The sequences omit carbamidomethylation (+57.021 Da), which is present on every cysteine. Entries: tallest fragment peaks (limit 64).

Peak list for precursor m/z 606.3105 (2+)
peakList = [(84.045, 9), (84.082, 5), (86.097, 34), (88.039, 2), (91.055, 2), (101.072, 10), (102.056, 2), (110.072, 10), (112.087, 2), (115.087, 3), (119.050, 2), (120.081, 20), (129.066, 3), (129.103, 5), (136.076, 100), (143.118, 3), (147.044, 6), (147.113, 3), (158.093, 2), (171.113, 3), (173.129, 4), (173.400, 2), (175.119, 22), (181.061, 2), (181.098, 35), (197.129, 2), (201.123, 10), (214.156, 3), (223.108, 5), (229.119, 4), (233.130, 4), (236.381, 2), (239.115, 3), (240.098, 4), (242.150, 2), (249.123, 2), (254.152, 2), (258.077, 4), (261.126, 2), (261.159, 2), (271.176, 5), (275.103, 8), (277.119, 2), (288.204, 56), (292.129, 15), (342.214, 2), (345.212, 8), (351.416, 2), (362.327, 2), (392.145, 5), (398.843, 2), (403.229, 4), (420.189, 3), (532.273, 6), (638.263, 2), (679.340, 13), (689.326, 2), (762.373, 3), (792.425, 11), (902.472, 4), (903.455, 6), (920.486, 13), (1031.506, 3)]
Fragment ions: 136.076: immonium Y, 288.204: y2, 86.097: immonium L/I, 175.119: y1, 120.081: immonium F, 292.129: b2, 679.340: y5, 920.486: y7, 792.425: y6, 101.072: immonium Q, 201.123: int DI-CO, 84.045: immonium E-H2O, 275.103: b2-NH3, 532.273: y4, 903.455: y7-NH3, 392.145: int FED, 271.176: y2-NH3, 229.119: int DI, 403.229: y3, 902.472: y7-H2O, 214.156: int QL-CO, 420.189: b3, 102.056: immonium E, 158.093: y1-NH3, 277.119: int FE, 242.150: int QL, 249.123: int FE-CO, 88.039: immonium D, 261.159: int LF, 112.087: immonium R-NH3
Assignment: YQQLFEDIR (confidence 99%)
PTMs: none
Elemental formula: C55H82N14O17
Monoisotopic mass: 1210.5982 Da
Precursor mass error: +6.8 ppm
Backbone bonds with an ion: 7 of 8
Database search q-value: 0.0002
Protein: DNA replication licensing factor MCM4 (MCM4, P33991)
Protein positions: 820-828
Species: Homo sapiens
Neutral mass: 1210.606 Da
Stretches of unproven order: Y1-Q2

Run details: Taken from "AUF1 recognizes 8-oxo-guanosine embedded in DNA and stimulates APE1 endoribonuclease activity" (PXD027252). The sample was obtained from Homo sapiens. Digest: trypsin. The spectra come from Q Exactive, and fragmentation was by HCD.